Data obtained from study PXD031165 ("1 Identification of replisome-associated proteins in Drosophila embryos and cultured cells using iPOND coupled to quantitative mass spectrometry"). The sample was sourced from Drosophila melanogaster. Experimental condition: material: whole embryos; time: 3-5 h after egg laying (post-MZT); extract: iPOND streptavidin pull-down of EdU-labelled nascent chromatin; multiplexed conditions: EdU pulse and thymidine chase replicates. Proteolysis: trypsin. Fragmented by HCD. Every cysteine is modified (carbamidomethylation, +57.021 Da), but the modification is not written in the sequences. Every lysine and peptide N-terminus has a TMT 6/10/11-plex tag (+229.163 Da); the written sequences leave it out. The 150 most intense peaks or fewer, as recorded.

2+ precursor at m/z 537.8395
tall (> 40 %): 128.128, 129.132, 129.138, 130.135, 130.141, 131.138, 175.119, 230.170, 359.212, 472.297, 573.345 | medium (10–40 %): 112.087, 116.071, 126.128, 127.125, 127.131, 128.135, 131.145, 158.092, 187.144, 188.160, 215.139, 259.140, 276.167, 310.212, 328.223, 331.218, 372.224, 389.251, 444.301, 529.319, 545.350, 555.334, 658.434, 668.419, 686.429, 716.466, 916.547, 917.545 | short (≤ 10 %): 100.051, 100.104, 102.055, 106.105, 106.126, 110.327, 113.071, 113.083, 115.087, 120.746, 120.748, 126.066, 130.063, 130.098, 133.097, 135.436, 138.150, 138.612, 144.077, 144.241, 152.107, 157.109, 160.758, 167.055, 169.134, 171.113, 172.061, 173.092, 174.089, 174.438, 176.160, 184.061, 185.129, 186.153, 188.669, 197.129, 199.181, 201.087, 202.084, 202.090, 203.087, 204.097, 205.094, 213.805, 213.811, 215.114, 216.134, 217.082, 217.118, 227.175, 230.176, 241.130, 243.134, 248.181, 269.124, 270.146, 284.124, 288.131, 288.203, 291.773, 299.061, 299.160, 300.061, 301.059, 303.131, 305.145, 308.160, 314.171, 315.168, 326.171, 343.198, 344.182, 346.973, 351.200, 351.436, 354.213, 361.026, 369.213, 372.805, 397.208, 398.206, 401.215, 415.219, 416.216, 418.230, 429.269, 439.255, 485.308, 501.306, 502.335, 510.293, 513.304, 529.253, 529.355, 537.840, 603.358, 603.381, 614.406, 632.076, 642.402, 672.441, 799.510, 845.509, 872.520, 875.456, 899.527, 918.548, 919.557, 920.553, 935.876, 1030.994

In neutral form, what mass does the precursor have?
The calculation (m/z − 1.00728) × 2 returns 1073.664 Da.

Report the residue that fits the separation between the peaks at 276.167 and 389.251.
Gap 113.084: leucine or isoleucine (L/I), residue mass 113.084.

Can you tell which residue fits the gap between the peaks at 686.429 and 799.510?
The difference is 113.081, which corresponds to leucine or isoleucine (L/I), residue mass 113.084.

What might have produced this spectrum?
EITILTR
Probability: 0.99
Competing matches: n/a

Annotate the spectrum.
102.06: immonium E, 112.09: immonium R-17, 126.13: tag reporter, 127.13: tag reporter, 127.13: tag reporter, 128.13: tag reporter, 128.14: tag reporter, 129.13: tag reporter, 129.14: tag reporter, 130.14: tag reporter, 130.14: tag reporter, 131.14: tag reporter, 131.15: tag reporter, 157.11: y1-18, 158.09: y1-17, 175.12: y1, 187.14: int IT-28, 197.13: int IT-18, 199.18: int IL-28, 215.14: int IT, 227.18: int IL, 230.17: cleaved tag, 259.14: y2-17, 276.17: y2, 310.21: int ITI-18, 328.22: int ITI, 331.22: a1, 359.21: b1, 372.22: y3-17, 389.25: y3, 429.27: int TILT, 444.30: a2, 472.30: b2, 485.31: y4-17, 502.34: y4, 537.84: precursor(2+), 545.35: a3, 555.33: b3-18, 573.35: b3, 603.38: y5, 658.43: a4, 668.42: b4-18, 686.43: b4, 716.47: y6, 799.51: b5

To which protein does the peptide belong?
Mitogen-activated protein kinase ERK-A (rl, P40417), residues 84 to 90 (shared; other genes: 2).

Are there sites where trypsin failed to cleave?
Zero.

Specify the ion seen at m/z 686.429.
At m/z 686.429 the ion is b4, which denotes the first 4 residues (EITI), charge 1+.